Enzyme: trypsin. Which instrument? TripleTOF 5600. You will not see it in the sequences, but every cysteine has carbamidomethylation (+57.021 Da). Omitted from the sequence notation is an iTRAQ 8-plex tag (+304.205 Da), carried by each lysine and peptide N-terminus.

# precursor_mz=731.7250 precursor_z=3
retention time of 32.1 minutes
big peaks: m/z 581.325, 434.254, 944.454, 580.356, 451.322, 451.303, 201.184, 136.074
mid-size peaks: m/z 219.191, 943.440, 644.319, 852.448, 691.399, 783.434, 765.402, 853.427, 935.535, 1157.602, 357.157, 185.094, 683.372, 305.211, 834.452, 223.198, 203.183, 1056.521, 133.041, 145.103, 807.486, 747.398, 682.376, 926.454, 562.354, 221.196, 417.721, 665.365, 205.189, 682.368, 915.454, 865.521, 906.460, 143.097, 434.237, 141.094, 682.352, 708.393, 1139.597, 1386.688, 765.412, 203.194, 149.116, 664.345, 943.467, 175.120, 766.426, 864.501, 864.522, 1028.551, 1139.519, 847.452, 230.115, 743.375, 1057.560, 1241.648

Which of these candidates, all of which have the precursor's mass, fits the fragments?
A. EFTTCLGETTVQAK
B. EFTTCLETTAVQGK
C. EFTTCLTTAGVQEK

C
Matched b and y ion counts: 7 for A, 7 for B and 13 for C.

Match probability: 99%
What each peak is:
imm C(cam)	133.041
internal TAG	230.115
cleaved tag	305.211
b1	434.254
y1	451.322
y2-H2O	562.354
y2	580.356
b2	581.325
b3	682.368
y3-NH3	691.399
y11-H2O 2+	747.398
b4-H2O	765.412
b4	783.434
y4	807.486
y5	864.501
a5	915.454
y6	935.535
b5	943.440
b6	1056.521
b7	1157.602
b10	1386.688